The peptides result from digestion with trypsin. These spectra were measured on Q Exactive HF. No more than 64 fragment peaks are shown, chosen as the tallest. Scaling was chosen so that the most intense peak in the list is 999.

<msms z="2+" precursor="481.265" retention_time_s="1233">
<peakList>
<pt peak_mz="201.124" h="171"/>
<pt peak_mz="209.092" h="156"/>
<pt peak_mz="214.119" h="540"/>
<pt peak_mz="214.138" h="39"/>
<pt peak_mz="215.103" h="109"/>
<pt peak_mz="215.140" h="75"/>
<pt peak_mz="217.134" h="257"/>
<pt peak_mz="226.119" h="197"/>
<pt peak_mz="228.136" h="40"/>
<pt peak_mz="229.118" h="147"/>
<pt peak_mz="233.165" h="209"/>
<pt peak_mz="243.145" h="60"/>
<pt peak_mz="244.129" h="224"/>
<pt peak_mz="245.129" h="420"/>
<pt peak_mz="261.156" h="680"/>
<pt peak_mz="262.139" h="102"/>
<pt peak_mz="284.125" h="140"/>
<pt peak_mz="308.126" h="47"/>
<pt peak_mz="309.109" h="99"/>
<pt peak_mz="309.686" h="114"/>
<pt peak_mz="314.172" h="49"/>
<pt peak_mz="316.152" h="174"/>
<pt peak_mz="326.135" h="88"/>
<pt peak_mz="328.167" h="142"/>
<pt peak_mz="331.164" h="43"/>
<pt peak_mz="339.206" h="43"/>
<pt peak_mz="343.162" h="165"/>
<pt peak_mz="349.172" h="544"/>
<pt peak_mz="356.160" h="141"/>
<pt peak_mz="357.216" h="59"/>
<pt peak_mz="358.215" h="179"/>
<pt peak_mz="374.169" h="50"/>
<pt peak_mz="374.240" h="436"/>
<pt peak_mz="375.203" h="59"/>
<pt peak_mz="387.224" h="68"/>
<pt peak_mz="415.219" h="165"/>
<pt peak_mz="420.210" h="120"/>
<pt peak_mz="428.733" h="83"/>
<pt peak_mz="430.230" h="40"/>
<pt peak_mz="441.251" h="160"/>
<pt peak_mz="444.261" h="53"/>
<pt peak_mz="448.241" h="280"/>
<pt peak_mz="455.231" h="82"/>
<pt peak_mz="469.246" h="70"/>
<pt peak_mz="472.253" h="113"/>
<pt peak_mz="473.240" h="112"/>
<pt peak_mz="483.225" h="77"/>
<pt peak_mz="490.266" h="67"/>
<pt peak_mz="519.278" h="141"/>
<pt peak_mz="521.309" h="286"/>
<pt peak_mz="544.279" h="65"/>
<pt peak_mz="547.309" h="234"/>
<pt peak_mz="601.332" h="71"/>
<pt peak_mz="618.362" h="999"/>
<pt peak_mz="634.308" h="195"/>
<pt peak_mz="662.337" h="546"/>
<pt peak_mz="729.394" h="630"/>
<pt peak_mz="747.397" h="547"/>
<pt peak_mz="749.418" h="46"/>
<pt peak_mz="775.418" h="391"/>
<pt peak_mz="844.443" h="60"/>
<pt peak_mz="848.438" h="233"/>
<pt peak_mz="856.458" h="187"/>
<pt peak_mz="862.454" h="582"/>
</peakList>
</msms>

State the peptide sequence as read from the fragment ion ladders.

From precursor m/z 481.265 and charge 2+, the neutral mass comes to 960.515 Da.

y ladder as read from the C-terminus, with water plus a proton (19.018) as the base:
y2 262.139: +243.121 = a gap that may be D + K, or R + S (this step gives no order)
y3 349.172: +87.033 = S
y4 448.241: +99.069 = V
y5 547.309: +99.068 = V
y6 662.337: +115.028 = D
y7 775.418: +113.081 = L/I
y8 862.454: +87.036 = S
MH+ exceeds the last y ion by 99.07, corresponding to V

Putting the steps together: VSLDVVS{243.121}. This is not a full sequence. L = Leu or Ile.

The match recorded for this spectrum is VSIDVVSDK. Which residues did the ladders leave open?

Gap 243.121 -> DK (243.122)
Calculated mass 960.513 Da; observed 960.515 Da.

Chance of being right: 0.99
Assignments: 262.139 [y2] | 349.172 [y3] | 448.241 [y4] | 547.309 [y5] | 662.337 [y6] | 775.418 [y7] | 862.454 [y8] | 415.219 [b4] | 244.129 [y2-18] | 331.164 [y3-18] | 430.230 [y4-18] | 844.443 [y8-18] | 387.224 [a4] | 314.172 [int. DVV] | 316.152 [int. SID]
Likely co-fragmented peptide: ITIDVASDK [z=2] - 215.140 [b2] | 420.210 [y4] | 519.278 [y5] | 634.308 [y6] | 848.438 [y8]